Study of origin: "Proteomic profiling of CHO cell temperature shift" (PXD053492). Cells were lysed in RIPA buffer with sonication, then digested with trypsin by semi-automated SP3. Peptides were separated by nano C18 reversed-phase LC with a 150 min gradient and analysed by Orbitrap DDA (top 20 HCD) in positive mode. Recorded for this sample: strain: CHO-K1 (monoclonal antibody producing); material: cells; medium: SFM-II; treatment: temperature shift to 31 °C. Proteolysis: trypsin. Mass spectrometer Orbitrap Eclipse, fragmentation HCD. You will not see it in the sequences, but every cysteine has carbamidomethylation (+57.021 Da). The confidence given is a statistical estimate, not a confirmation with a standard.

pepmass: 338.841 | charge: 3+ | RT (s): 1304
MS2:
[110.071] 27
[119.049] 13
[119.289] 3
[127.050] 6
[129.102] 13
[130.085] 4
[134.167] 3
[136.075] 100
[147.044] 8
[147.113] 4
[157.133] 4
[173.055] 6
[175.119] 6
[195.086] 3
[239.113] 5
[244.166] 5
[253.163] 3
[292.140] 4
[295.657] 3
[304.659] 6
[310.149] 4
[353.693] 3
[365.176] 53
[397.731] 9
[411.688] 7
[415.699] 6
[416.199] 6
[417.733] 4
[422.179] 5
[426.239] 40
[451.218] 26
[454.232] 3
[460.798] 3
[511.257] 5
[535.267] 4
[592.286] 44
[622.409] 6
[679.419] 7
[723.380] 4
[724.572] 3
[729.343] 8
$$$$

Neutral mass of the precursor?
Mass (neutral) 1013.501 Da, computed as (m/z − 1.00728) × 3.

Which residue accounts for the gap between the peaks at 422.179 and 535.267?
With a residue mass of 113.084, leucine or isoleucine (L/I) matches the gap of 113.088.

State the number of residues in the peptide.
Residue count: 9.

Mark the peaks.
110.07: immonium H; 157.13: a2; 175.12: y1; 292.14: int ATH-18; 310.15: int ATH; 365.18: y6(2+); 415.70: y7(2+); 416.20: y7(2+)+i; 422.18: y3; 451.22: y8(2+); 535.27: y4; 592.29: y5; 729.34: y6

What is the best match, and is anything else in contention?
1) IATHGLCSR: 99%

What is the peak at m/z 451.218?
The ion at m/z 451.218 is y8(2+), corresponding to the last 8 residues (ATHGLCSR), charge 2+.

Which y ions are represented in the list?
y1, y3, y4, y5, y6, y7 and y8.

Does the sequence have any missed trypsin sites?
No missed sites.